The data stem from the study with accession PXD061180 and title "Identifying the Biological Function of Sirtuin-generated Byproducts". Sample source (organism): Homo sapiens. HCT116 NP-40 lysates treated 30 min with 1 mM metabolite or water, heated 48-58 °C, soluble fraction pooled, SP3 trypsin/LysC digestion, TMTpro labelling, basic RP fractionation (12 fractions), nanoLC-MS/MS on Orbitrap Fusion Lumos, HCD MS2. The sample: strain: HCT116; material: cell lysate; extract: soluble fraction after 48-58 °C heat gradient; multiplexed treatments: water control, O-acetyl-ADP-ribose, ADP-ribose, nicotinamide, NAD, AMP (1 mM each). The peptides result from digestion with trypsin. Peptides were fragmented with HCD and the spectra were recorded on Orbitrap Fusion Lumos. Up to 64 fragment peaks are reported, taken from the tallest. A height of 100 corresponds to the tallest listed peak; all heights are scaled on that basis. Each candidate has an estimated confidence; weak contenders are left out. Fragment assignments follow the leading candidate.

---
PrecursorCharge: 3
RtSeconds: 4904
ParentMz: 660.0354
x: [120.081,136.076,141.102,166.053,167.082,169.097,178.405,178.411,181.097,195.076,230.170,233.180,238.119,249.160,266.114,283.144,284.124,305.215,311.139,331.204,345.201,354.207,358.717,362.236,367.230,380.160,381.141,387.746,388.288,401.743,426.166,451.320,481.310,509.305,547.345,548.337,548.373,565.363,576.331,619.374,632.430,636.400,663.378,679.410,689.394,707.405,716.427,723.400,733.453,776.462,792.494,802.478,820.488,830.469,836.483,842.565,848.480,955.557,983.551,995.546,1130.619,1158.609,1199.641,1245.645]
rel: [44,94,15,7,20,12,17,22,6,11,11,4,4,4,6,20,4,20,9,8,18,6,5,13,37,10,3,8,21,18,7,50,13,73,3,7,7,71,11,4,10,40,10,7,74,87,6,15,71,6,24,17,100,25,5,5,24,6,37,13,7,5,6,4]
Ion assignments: y1 451.320; y2 565.363; y3 636.400; y4 733.453; y4^2 367.230; y5 848.480; y6 995.546; y7 1158.609; b1 362.236; b2 509.305; b4 707.405; b5 820.488; b6 983.551; b7 1130.619; b8 1245.645; y2-NH3 548.337; y3-NH3 619.374; y4-NH3 716.427; y4-NH3^2 358.717; y5-H2O 830.469; b4-H2O 689.394; b5-H2O 802.478; a2 481.310; a4 679.410; a5 792.494; a6 955.557; internal PA-CO 141.102; internal PA 169.097; internal S[+27.9949]PA-H2O 266.114; internal YF-CO 283.144; internal S[+27.9949]PA 284.124; internal YF 311.139; internal YFS[+27.9949] 426.166; Imm-F 120.081; Imm-Y 136.076; tag ion 305.215
Ranking:
1. [+304.2071]-GFPTIYFS[+27.9949]PANK[+304.2071] | 0.90
Modified residues: a TMTpro tag on the N-terminus, formylation on S8 and a TMTpro tag on K12
Molecular formula: C82[13C]14H142N16[15N]4O24
Calculated monoisotopic mass: 1977.0857 Da
Precursor error: -0.7 ppm
Share of listed intensity explained: 79%
Cleavages seen: 10 of 11
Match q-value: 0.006
Protein match: Protein disulfide-isomerase A3 (PDIA3, P30101)
Protein positions: 449-460
Species: Homo sapiens
Residues whose order the peaks leave open: P3-T4